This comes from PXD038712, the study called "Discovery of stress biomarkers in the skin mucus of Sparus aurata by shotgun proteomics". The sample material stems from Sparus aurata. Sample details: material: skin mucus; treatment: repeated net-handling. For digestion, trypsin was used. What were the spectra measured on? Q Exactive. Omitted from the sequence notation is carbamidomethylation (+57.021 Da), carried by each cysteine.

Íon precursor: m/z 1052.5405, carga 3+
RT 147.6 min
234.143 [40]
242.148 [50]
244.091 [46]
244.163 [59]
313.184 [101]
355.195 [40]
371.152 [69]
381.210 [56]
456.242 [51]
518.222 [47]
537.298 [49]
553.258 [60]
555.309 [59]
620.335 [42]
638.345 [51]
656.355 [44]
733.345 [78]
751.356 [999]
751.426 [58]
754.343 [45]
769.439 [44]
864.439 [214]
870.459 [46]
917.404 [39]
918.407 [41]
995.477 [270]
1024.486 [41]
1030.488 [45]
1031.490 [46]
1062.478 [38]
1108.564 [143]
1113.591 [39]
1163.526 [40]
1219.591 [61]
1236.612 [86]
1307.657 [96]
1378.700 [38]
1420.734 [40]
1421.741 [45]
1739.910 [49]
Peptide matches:
  LASTTVTLTNENSFQQLAQIMIPTGDFSK: good
Calculated monoisotopic mass: 3154.5856 Da
Explained intensity: 80%
Backbone bonds with an ion: 10 of 28
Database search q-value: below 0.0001
Residues whose order the peaks leave open: L1-Q16, P23-T24, G25-D26, S28-K29
Peak identities: 234.143 [y2], 242.148 [QL internal], 244.091 [NE internal], 244.163 [a3], 313.184 [QLA internal], 355.195 [b4-H2O], 371.152 [PTGD internal], 381.210 [y3], 456.242 [b5-H2O], 518.222 [PTGDF internal], 553.258 [y5], 555.309 [b6-H2O], 656.355 [b7-H2O], 733.345 [y7-H2O], 751.356 [y7], 769.439 [b8-H2O], 864.439 [y8], 995.477 [y9], 1108.564 [y10], 1219.591 [y11-NH3], 1236.612 [y11], 1307.657 [y12], 1420.734 [y13], 1421.741 [y13 isotope]